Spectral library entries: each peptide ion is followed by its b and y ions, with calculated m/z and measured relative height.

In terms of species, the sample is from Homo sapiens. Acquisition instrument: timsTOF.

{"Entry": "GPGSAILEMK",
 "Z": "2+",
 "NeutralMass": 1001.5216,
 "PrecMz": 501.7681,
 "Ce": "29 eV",
 "mz_array": [407.196, 483.256, 520.280, 633.364, 704.401, 791.433, 848.455],
 "intensity_array": [1000, 447, 339, 428, 598, 411, 911],
 "annotation": ["y3", "b6", "y4", "y5", "y6", "y7", "y8"]}

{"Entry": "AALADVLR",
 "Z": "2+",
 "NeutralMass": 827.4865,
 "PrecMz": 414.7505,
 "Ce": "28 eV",
 "mz_array": [288.203, 387.271, 442.230, 502.298, 573.336, 686.420, 757.457],
 "intensity_array": [498, 813, 512, 1000, 359, 833, 502],
 "annotation": ["y2", "y3", "b5", "y4", "y5", "y6", "y7"]}

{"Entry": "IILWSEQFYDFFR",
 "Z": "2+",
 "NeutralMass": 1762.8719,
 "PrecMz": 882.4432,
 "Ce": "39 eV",
 "mz_array": [227.175, 322.187, 340.259, 469.256, 526.339, 584.283, 613.371, 742.413, 747.346, 870.472, 894.414, 1017.540, 1022.473, 1151.516, 1238.548, 1295.631, 1424.627, 1537.711],
 "intensity_array": [652, 572, 928, 435, 565, 674, 645, 500, 797, 362, 877, 391, 572, 449, 1000, 203, 196, 486],
 "annotation": ["b2", "y2", "b3", "y3", "b4", "y4", "b5", "b6", "y5", "b7", "y6", "b8", "y7", "y8", "y9", "b10", "y10", "y11"]}

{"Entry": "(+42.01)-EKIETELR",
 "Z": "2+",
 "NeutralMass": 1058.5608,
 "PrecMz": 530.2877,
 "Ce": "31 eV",
 "mz_array": [288.203, 300.155, 413.239, 417.246, 518.293, 542.282, 643.330, 647.336, 760.420, 772.372, 885.456, 888.515],
 "intensity_array": [115, 111, 187, 252, 38, 32, 87, 1000, 440, 67, 42, 93],
 "annotation": ["y2", "b2", "b3", "y3", "y4", "b4", "b5", "y5", "y6", "b6", "b7", "y7"]}

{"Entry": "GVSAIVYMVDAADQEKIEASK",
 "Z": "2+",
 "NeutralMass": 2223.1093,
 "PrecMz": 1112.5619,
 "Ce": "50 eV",
 "mz_array": [234.145, 305.182, 315.166, 434.225, 527.319, 690.382, 821.423, 920.491, 932.505, 1035.518, 1047.532, 1106.555, 1304.633, 1403.701, 1697.805],
 "intensity_array": [982, 910, 631, 414, 991, 793, 496, 487, 1000, 559, 469, 432, 504, 333, 360],
 "annotation": ["y2", "y3", "b4", "y4", "b6", "b7", "b8", "b9", "y8", "b10", "y9", "b11", "y12", "y13", "y15"]}

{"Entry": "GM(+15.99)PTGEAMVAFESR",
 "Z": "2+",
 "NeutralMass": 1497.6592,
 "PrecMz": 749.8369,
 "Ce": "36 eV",
 "mz_array": [460.186, 589.229, 660.266, 839.408, 890.375, 910.445, 1039.488],
 "intensity_array": [507, 965, 213, 656, 195, 1000, 365],
 "annotation": ["b5", "b6", "b7", "y7", "b9", "y8", "y9"]}

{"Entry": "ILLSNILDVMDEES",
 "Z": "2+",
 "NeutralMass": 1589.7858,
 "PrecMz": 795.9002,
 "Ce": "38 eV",
 "mz_array": [227.175, 235.092, 340.259, 364.135, 427.292, 479.162, 541.334, 610.202, 654.418, 709.271, 767.503, 824.298, 882.529, 937.382, 981.598, 1050.466, 1112.638, 1164.509, 1227.665, 1251.541, 1356.708],
 "intensity_array": [197, 200, 288, 291, 284, 218, 1000, 470, 712, 516, 484, 323, 463, 295, 512, 161, 211, 123, 467, 182, 218],
 "annotation": ["b2", "y2", "b3", "y3", "b4", "y4", "b5", "y5", "b6", "y6", "b7", "y7", "b8", "y8", "b9", "y9", "b10", "y10", "b11", "y11", "b12"]}

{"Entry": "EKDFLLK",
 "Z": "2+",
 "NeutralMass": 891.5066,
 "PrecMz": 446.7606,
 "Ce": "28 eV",
 "mz_array": [258.145, 260.197, 373.172, 373.281, 520.240, 520.349, 633.324, 635.376, 763.471],
 "intensity_array": [272, 383, 441, 303, 362, 627, 345, 1000, 190],
 "annotation": ["b2", "y2", "b3", "y3", "b4", "y4", "b5", "y5", "y6"]}

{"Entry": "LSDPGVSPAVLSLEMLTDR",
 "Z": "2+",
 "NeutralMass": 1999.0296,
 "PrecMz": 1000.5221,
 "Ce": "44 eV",
 "mz_array": [391.194, 470.225, 504.278, 569.293, 635.318, 656.325, 764.361, 824.415, 877.445, 923.483, 964.477, 1036.567, 1077.561, 1176.629, 1247.666, 1344.719, 1431.751],
 "intensity_array": [309, 412, 358, 720, 379, 1000, 325, 222, 465, 218, 185, 206, 309, 152, 259, 169, 292],
 "annotation": ["y3", "b5", "y4", "b6", "y5", "b7", "y6", "b9", "y7", "b10", "y8", "b11", "y9", "y10", "y11", "y12", "y13"]}

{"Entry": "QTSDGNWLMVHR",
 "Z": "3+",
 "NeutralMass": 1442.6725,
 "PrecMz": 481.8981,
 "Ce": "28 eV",
 "mz_array": [312.178, 411.246, 421.229, 489.194, 506.761, 542.287, 564.274, 603.237, 607.790, 655.371, 789.316, 841.450, 902.400, 955.493, 1012.515, 1127.542],
 "intensity_array": [212, 682, 518, 285, 333, 1000, 295, 63, 154, 184, 199, 167, 164, 220, 141, 73],
 "annotation": ["y2", "y3", "y6++", "b5", "y8++", "y4", "y9++", "b6", "y10++", "y5", "b7", "y6", "b8", "y7", "y8", "y9"]}

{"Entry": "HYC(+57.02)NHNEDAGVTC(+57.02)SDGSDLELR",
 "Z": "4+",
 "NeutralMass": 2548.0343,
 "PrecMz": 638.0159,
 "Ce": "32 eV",
 "mz_array": [288.203, 301.130, 395.209, 417.246, 461.160, 478.177, 496.238, 530.330, 535.691, 571.209, 576.253, 599.720, 626.777, 645.357, 649.254, 699.778, 732.389, 779.794, 789.410, 826.305, 862.376, 904.437, 909.334, 952.850, 991.469, 1010.363, 1070.375, 1141.412, 1151.500, 1198.433],
 "intensity_array": [68, 102, 167, 82, 79, 148, 126, 261, 174, 229, 158, 1000, 55, 171, 199, 95, 167, 100, 181, 44, 82, 261, 84, 79, 281, 123, 114, 27, 89, 69],
 "annotation": ["y2", "b2", "y7++", "y3", "b3", "b7++", "y9++", "y4", "b8++", "b9++", "y10++", "b10++", "y11++", "y5", "b11++", "b12++", "y6", "b13++", "y7", "b6", "y16++", "y8", "b16++", "b17++", "y9", "b18++", "b8", "b9", "y10", "b10"]}